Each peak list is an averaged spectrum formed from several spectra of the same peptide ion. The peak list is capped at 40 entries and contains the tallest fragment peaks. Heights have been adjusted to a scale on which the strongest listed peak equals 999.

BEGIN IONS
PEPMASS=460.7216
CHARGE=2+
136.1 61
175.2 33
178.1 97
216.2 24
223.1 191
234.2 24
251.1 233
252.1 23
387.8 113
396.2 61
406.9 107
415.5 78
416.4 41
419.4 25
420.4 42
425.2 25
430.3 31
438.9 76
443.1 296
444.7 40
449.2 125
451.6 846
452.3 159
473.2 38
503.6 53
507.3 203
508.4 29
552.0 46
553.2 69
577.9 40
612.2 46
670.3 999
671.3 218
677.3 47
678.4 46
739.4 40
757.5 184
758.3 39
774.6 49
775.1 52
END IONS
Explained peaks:
- y(2) +SK, 234.2
- y(4) +SV, 420.4
- y(5) +S, 507.3
- y(6) +Y, 670.3
- y(7) +S, 757.5
- b(2) +YS, 251.1
- y(2)-H2O, 216.2
- y(7)-H2O, 739.4
- b(3)-H2O, 396.2
- a(2), 223.1
- a(4), 473.2
- prec-H2O^2+, 451.6
- y(5) 13C, 508.4
- y(6) 13C, 671.3
Hits:
* YSYSSVSK (0.99)
PTMs: none; Theoretical neutral mass: 919.4287 Da; Bonds covered: 5 of 7; Protein: U3 small nucleolar RNA-associated protein 17 (utp17, O13878); Residues the ladder does not order: S5-V6, S7-K8

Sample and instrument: Sampled organism(s): Schizosaccharomyces pombe. Fragmentation type: CID. MS2 resolution: low (0.5 m/z tolerance).